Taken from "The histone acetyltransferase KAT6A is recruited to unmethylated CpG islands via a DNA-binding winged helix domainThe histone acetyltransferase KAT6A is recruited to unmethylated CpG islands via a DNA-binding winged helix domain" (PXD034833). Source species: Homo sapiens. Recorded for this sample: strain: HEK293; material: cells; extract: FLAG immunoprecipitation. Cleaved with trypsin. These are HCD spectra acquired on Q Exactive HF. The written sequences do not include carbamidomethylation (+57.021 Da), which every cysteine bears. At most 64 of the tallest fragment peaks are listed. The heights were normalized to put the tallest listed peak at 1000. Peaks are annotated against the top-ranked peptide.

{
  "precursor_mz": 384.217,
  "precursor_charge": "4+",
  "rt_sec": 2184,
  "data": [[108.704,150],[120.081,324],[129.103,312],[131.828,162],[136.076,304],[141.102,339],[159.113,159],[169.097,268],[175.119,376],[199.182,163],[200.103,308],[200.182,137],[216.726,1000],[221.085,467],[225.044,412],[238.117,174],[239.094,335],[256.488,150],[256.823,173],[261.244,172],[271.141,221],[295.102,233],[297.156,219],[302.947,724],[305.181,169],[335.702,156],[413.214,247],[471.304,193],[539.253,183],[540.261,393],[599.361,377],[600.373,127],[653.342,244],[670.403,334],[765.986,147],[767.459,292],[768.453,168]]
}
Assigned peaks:
| m/z | ion |
|---|---|
| 175.119 | y1 |
| 471.304 | y4 |
| 599.361 | y5 |
| 670.403 | y6 |
| 335.702 | y6++ |
| 767.459 | y7 |
| 256.488 | y7+++ |
| 200.103 | b2 |
| 271.141 | b3 |
| 413.214 | b5 |
| 297.156 | internal PAQ |
Proposed sequence: AQAAAPASVPAQAPKR (very strong)
Elemental formula: C66H112N22O20 | Calculated monoisotopic mass: 1532.8423 Da | Intensity explained: 28% | Bond coverage: 8 of 15 | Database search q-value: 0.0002 | Protein match: Large ribosomal subunit protein eL29 (RPL29, P47914) | Protein positions: 135-150 | Taxon: Homo sapiens | Neutral mass: 1532.839 Da | Residues the ladder does not order: A1-Q2, P6-V9, A13-K15